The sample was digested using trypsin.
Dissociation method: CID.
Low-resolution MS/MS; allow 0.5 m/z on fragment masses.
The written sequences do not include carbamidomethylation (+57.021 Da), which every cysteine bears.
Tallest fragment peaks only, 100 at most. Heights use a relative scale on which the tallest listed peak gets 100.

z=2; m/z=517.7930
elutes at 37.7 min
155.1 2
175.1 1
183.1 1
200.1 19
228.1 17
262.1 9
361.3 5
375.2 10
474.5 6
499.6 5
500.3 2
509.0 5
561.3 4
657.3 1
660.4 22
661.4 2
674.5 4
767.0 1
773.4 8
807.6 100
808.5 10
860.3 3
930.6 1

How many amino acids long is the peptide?
Peptide length = 8 residues.

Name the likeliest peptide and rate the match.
{"NIFWIVSR": 0.99}

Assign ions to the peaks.
y1 = 175.1 | a2 = 200.1 | b2 = 228.1 | y2 = 262.1 | y3 = 361.3 | b3 = 375.2 | y4 = 474.5 | parent-H2O^2 = 509.0 | b4 = 561.3 | b5-NH3 = 657.3 | y5 = 660.4 | y5 M+1 = 661.4 | b5 = 674.5 | b6 = 773.4 | y6 = 807.6 | y6 M+1 = 808.5 | b7 = 860.3

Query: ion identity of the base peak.
The ion observed at m/z 807.6 is y6. It represents the last 6 residues (FWIVSR), charge 1+.

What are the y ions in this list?
y1, y2, y3, y4, y5 and y6.

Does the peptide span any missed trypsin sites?
Missed cleavages: none.